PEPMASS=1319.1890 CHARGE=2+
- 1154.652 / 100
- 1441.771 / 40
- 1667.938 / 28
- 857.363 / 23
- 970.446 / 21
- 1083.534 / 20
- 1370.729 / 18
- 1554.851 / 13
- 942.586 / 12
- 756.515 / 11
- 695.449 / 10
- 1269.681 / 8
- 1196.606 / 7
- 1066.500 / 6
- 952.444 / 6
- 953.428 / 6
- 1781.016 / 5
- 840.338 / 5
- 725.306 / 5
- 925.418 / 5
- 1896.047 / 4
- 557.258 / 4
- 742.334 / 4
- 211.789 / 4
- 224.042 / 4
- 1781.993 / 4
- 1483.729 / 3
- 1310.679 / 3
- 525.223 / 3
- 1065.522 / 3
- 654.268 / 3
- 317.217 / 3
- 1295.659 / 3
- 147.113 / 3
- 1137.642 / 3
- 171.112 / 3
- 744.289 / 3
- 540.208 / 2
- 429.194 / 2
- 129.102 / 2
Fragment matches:
147.11 y_1 +K
317.22 y_3 +AV
756.52 y_7
1154.65 y_11
1269.68 y_12 +D
1370.73 y_13 +T
1441.77 y_14 +A
1554.85 y_15 +I
1667.94 y_16 +L
1781.02 y_17 +I
1896.05 y_18 +D
171.11 b_2 +LG
429.19 b_4 +EE
557.26 b_5 +Q
742.33 b_7 +NA
857.36 b_8 +D
970.45 b_9 +I
1083.53 b_10 +L
1196.61 b_11 +I
1483.73 b_14 +ATD
129.10 y_1-H2O
654.27 b_6-NH3
725.31 b_7-NH3
840.34 b_8-NH3
952.44 b_9-H2O
953.43 b_9-NH3
1065.52 b_10-H2O
1066.50 b_10-NH3
1310.68 prec-NH3^2
Proposed peptide: LGEEQNADILIATDPDADRLGIAVK
Certainty: 99%
Mods: none; Calculated monoisotopic mass: 2636.3657 Da; Explained intensity: 87%; Cleavages seen: 14 of 24; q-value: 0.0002; Species: Bacillus subtilis; Neutral mass: 2636.363 Da; Order not fixed by the main ion series: L1-G2, N6-A7, P15-D18, R19-I22, A23-V24

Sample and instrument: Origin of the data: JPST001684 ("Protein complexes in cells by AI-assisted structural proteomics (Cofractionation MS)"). The sample under study is from Bacillus subtilis subsp. subtilis str. 168. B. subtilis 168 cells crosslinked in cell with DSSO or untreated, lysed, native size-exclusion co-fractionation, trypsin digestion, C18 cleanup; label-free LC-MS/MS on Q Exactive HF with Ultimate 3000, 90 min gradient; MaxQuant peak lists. Conditions of this sample: strain: 168. The sample was digested using trypsin.